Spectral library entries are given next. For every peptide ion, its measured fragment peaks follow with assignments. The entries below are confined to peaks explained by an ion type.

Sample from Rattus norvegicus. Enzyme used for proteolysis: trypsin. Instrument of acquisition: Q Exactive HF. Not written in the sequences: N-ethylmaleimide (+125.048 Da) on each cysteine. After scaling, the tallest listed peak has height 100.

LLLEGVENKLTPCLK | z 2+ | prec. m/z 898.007
129.102: 20 y1-18
130.086: 8 y1-17
147.113: 18 y1
199.180: 65 a2
215.138: 9 internal LT
227.175: 100 b2
243.133: 16 internal LE
260.196: 15 y2
300.154: 11 internal LEG
326.117: 12 internal PC
340.258: 17 b3
356.217: 8 internal LLE
413.238: 7 internal LLEG
439.202: 10 internal PCL
469.301: 5 b4
488.253: 11 y3
585.306: 82 y4
663.856: 19 y11^2
686.353: 28 y5
728.379: 13 y12^2
784.920: 31 y13^2
799.437: 17 y6
841.459: 10 y14^2
927.529: 9 y7
1041.575: 17 y8
1170.620: 29 y9
1192.681: 5 b11-18
1210.701: 15 b11
1326.707: 41 y11
1438.717: 6 y12-17
1455.753: 26 y12
1568.840: 17 y13
Confidence: 0.99

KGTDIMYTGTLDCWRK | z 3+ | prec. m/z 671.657
147.113: 34 y1
159.091: 28 Imm-W
359.183: 25 y4^2
402.197: 21 b4
489.292: 15 y3
515.285: 37 b5
543.269: 18 y8-18^2
552.268: 24 y8^2
646.323: 85 b6
717.353: 65 y4
781.388: 20 a7
809.381: 37 b7
832.378: 100 y5
945.458: 47 y6
967.462: 26 b9
1046.500: 22 y7
1050.490: 16 b10-18
1068.496: 20 b10
1086.513: 15 y8-17
1103.529: 56 y8
1204.569: 42 y9
1367.635: 17 y10
Confidence: 0.99

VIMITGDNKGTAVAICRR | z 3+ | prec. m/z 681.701
175.118: 18 y1
185.164: 99 a2
186.123: 5 internal KG
213.159: 72 b2
215.138: 6 internal IT
217.136: 31 internal IM-28
242.149: 10 internal AVA
245.132: 12 internal IM
344.198: 18 b3
600.337: 6 y10^2
610.980: 9 y16^3
657.357: 43 y11^2
714.875: 10 y12^2
743.378: 39 y13^2
785.394: 11 y14-17^2
793.905: 96 y14^2
841.434: 5 y15-18^2
841.935: 8 y15-17^2
850.447: 54 y15^2
906.965: 8 y16-18^2
907.458: 17 y16-17^2
915.967: 100 y16^2
972.511: 6 b9
Confidence: 0.99